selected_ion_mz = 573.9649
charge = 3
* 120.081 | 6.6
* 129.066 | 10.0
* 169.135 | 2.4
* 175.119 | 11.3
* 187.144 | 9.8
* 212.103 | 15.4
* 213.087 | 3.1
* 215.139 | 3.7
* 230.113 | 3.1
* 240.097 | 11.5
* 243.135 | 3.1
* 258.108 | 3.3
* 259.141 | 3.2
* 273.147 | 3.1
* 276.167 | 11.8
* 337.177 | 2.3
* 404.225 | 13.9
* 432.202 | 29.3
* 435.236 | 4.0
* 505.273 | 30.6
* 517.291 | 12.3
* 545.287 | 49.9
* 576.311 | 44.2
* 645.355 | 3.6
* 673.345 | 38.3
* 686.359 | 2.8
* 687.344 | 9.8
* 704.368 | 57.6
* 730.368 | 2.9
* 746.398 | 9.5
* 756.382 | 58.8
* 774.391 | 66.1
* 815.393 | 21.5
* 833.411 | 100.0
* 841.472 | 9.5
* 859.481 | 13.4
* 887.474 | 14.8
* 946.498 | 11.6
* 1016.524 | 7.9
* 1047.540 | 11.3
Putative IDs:
1. RGSMIQTIEQATQTR	confident, 99%
Modifications: none | Precursor mass error: -0.3 ppm | Explained intensity: 95% | From protein: Exosome complex RNA-binding protein (ecr, A0A060HLZ5) | Species: Nitrososphaera viennensis | Observed mass: 1718.873 Da | Residues whose order the peaks leave open: R1-M4
Peaks accounted for:
175.12 → y1
276.17 → y2
404.23 → y3
505.27 → y4
576.31 → y5
704.37 → y6
833.41 → y7
946.50 → y8
1047.54 → y9
432.20 → b4
545.29 → b5
273.15 → b5++
673.35 → b6
337.18 → b6++
774.39 → b7
887.47 → b8
1016.52 → b9
259.14 → y2-NH3
686.36 → y6-H2O
687.34 → y6-NH3
815.39 → y7-H2O
756.38 → b7-H2O
435.24 → b8-H2O++
517.29 → a5
746.40 → a7
859.48 → a8
187.14 → int. TI-CO
212.10 → int. QT-H2O
215.14 → int. TI
230.11 → int. QT
240.10 → int. EQ-H2O
243.14 → int. IE
258.11 → int. EQ

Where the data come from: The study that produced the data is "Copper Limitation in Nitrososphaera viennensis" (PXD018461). Sample species: Nitrososphaera viennensis EN76. Sample details: strain: EN76; material: cells; treatment: copper limitation (TETA chelator); time: 13 days; extract: TRIzol protein extract. For digestion, trypsin was used. Spectrometer: Q Exactive Plus. Where isotope peaks gave a fragment's charge, it was converted to its singly charged m/z.